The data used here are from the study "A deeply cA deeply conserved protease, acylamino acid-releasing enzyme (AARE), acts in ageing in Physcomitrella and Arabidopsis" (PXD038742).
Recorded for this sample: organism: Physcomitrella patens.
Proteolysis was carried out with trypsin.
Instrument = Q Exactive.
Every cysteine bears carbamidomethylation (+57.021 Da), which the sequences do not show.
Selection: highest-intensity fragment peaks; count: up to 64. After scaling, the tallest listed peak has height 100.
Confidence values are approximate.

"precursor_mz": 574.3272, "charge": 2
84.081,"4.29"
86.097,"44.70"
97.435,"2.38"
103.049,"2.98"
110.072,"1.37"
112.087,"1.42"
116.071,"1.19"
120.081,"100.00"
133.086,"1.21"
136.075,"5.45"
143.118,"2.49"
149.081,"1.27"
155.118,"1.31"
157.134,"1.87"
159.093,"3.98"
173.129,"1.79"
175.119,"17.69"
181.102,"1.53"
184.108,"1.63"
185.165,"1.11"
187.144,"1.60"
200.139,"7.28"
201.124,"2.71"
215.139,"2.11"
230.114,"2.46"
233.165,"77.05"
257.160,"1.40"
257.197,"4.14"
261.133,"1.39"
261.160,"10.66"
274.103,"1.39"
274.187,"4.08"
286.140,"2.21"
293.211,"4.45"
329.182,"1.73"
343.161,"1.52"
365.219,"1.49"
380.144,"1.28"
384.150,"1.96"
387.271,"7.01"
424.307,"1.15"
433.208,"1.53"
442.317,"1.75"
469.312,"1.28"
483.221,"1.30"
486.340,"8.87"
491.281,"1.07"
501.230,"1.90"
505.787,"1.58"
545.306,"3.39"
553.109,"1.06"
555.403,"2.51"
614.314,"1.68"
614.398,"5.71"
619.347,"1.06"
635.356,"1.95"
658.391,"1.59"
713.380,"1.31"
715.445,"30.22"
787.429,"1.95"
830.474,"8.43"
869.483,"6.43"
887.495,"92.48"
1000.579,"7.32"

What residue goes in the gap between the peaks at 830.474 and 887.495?
Observed difference: 57.021. Matching residue: glycine (G). Residue mass: 57.021.

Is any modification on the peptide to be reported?
No modifications to list.

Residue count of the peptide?
Length: 10 residues.

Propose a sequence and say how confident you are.
1. FLGDTQVLVR, firm, 99%

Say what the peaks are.
immonium L/I 86.097, immonium R-NH3 112.087, immonium F 120.081, y_1 175.119, TQ internal 230.114, a_2 233.165, y_2-NH3 257.160, b_2 261.160, GDT internal 274.103, y_2 274.187, LGD internal 286.140, TQV internal 329.182, y_3 387.271, b_4 433.208, y_4-NH3 469.312, y_4 486.340, y_5 614.398, y_6 715.445, y_7 830.474, y_8-H2O 869.483, y_8 887.495, y_9 1000.579